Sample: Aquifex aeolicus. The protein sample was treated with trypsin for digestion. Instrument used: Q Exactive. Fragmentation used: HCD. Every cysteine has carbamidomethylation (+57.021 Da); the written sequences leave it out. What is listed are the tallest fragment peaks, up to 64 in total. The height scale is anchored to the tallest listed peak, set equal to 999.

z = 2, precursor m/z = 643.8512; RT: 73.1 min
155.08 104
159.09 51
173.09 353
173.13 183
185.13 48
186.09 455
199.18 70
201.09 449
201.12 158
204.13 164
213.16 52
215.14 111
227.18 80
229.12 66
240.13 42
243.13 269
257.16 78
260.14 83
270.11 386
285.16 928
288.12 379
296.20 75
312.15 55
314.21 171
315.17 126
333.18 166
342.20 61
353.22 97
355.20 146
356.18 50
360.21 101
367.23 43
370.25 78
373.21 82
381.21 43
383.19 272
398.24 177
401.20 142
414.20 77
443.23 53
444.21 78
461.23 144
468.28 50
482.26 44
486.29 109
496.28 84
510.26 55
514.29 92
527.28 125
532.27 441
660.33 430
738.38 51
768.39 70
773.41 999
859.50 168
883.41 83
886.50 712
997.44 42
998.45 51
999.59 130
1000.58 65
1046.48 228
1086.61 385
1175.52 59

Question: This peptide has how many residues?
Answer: The peptide has 12 residues.

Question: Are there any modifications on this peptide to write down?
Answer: No reportable modification.

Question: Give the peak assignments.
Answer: 204.13: y2+; 333.18: y3+; 461.23: y4+; 532.27: y5+; 660.33: y6+; 773.41: y7+; 886.50: y8+; 1086.61: y10+; 201.09: b2+; 288.12: b3+; 401.20: b4+; 514.29: b5+; 315.17: y3-H2O+; 443.23: y4-H2O+; 444.21: y4-NH3+; 270.11: b3-H2O+; 383.19: b4-H2O+; 496.28: b5-H2O+; 173.09: a2+; 373.21: a4+; 486.29: a5+; 173.13: internal SL-CO; 199.18: internal LL-CO; 201.12: internal SL; 227.18: internal LL; 296.20: internal SLL-H2O; 314.21: internal SLL

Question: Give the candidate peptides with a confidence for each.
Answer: AESLLLQAQEGK (99%)

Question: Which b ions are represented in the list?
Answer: b2, b3, b4 and b5.

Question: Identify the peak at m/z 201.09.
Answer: Peak m/z 201.09 -> b2+: the first 2 residues (AE), charge 1+.

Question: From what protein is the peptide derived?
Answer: PspA/IM30 family protein (aq_1345, O67361), residues 76 to 87.